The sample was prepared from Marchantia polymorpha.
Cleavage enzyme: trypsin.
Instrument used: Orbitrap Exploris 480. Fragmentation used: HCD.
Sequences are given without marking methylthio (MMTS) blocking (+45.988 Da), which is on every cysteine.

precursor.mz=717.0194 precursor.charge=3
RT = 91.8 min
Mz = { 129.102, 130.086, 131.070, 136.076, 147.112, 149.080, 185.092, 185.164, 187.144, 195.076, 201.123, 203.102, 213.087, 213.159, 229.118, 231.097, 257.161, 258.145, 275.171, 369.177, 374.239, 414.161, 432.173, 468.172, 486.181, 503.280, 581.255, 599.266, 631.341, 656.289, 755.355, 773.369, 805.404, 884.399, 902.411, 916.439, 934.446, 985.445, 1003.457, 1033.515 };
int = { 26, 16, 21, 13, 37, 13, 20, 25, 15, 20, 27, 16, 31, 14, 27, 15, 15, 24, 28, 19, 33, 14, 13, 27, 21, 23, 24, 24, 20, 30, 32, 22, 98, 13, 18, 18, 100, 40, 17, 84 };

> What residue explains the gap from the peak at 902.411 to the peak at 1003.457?
It works out to 101.046, which fits threonine (T) (residue mass 101.048).

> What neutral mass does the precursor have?
2148.036 Da, which is the difference m/z − 1.00728 multiplied by 3.

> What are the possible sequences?
1. ETDGTLGVETIVESSQEVQK | confident, 99%

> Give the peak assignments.
129.102 -> y1-H2O; 130.086 -> y1-NH3; 147.112 -> y1; 185.164 -> internal IV-CO; 201.123 -> internal VE-CO; 203.102 -> a2; 213.087 -> b2-H2O; 213.159 -> internal IV; 229.118 -> internal VE; 231.097 -> b2; 257.161 -> y2-H2O; 258.145 -> y2-NH3; 275.171 -> y2; 374.239 -> y3; 432.173 -> internal ESSQ; 486.181 -> b5-H2O; 503.280 -> y4; 599.266 -> b6-H2O; 631.341 -> y5; 656.289 -> b7-H2O; 755.355 -> b8-H2O; 773.369 -> b8; 805.404 -> y7; 884.399 -> b9-H2O; 902.411 -> b9; 916.439 -> y8-H2O; 934.446 -> y8; 985.445 -> b10-H2O; 1003.457 -> b10; 1033.515 -> y9

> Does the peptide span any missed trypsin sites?
The peptide contains none.